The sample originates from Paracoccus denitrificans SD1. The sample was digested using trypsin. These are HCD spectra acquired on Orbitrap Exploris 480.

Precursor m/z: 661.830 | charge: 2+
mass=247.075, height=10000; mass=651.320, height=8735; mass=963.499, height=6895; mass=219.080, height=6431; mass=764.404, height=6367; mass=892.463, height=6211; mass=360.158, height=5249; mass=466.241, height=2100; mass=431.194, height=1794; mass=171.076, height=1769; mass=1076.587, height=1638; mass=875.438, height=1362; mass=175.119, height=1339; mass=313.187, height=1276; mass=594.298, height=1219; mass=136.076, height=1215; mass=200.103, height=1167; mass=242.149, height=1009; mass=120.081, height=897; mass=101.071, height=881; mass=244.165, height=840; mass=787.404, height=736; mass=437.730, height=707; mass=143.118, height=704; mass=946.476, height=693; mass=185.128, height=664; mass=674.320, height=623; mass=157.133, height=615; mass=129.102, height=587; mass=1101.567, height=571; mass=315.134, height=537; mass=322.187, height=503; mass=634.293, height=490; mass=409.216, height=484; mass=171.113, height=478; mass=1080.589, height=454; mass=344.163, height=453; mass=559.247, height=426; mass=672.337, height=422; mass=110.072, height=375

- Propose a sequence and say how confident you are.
  DMLAQLGQGSFR
ID confidence: confident, 99%

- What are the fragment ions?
  101.07 Q immonium; 120.08 F immonium; 143.12 internal-LG-CO; 157.13 internal-LA-CO; 171.11 internal-LG; 175.12 y1; 185.13 internal-LA; 200.10 internal-AQ; 219.08 a2; 247.08 b2; 313.19 internal-LAQ; 322.19 y2; 360.16 b3; 409.22 y3; 431.19 b4; 437.73 y8-H2O^2; 466.24 y4; 594.30 y5; 634.29 y6-NH3; 651.32 y6; 672.34 b6; 764.40 y7; 875.44 y8-NH3; 892.46 y8; 946.48 y9-NH3; 963.50 y9; 1076.59 y10
Likely co-fragmented peptide: GAIIGATAGAVGGSILDQQQR, charge 3, m/z 661.69; its peaks: 242.15 b3; 674.32 y5; 787.40 y6; 1101.57 y10